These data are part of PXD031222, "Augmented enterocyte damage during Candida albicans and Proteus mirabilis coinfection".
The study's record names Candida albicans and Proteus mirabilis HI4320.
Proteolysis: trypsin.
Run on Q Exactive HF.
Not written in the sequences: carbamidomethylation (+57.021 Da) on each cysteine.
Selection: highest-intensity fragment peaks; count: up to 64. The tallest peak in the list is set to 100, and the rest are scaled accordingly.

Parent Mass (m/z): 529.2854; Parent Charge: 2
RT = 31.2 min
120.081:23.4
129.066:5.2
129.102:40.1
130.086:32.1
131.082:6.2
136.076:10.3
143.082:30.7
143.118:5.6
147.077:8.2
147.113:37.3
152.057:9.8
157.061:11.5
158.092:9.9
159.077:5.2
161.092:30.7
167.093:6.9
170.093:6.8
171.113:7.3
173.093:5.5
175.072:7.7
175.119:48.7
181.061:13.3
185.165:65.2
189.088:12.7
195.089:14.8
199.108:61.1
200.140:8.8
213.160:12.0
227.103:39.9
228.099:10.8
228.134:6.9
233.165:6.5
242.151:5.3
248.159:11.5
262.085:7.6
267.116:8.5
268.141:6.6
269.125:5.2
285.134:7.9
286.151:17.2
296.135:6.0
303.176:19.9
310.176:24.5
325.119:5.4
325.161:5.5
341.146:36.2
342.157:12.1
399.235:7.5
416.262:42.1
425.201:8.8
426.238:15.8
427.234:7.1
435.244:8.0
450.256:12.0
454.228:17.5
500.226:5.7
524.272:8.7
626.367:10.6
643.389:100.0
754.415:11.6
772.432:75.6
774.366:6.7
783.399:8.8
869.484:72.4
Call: STPENIIQR
Confidence: 0.99
PTMs: none | Elemental formula: C44H76N14O16 | Calculated mass: 1056.5564 Da | Intensity explained: 56% | Backbone bonds with an ion: 6 of 8 | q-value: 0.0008 | Precursor neutral mass: 1056.556 Da | Stretches of unproven order: S1-T2, N5-I6
Interpreted peaks: {"158.092": "y1-NH3", "161.092": "a2", "171.113": "int. TP-CO", "175.119": "y1", "189.088": "b2", "199.108": "int. TP", "200.140": "int. NI-CO", "227.103": "int. PE", "228.134": "int. NI", "242.151": "int. IQ", "286.151": "y2-NH3", "303.176": "y2", "341.146": "int. PEN", "399.235": "y3-NH3", "416.262": "y3", "426.238": "y7-H2O 2+", "435.244": "y7 2+", "454.228": "int. PENI", "626.367": "y5-NH3", "643.389": "y5", "754.415": "y6-H2O", "772.432": "y6", "869.484": "y7"}